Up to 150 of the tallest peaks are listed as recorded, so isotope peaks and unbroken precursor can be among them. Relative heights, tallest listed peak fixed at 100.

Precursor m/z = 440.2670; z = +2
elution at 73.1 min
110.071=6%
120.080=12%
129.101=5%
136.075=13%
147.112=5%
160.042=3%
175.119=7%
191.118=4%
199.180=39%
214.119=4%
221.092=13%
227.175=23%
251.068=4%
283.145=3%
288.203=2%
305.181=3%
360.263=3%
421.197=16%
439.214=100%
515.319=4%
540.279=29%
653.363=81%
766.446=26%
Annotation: 175.119 (y1+ +R) | 540.279 (y4+ +TTY) | 653.363 (y5+ +L) | 766.446 (y6+ +L) | 227.175 (b2+ +IL) | 199.180 (a2+) | 136.075 (immonium Y)
Rank 1: ILLTTYR [very high, 98%]
Molecular formula: C41H70N10O11
Error: -3.5 ppm
Explained intensity: 54%
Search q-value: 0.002
Protein's organism: Heligmosomoides polygyrus
Observed mass: 878.519 Da
Specificity: one end was not made by the enzyme

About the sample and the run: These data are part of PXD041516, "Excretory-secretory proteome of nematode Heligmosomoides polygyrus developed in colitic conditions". The biological material was derived from Heligmosomoides polygyrus bakeri. Recorded for this sample: material: excretory-secretory products; time: L4 stage (6 days post infection). Enzyme: trypsin. What were the spectra measured on? LTQ Orbitrap Elite.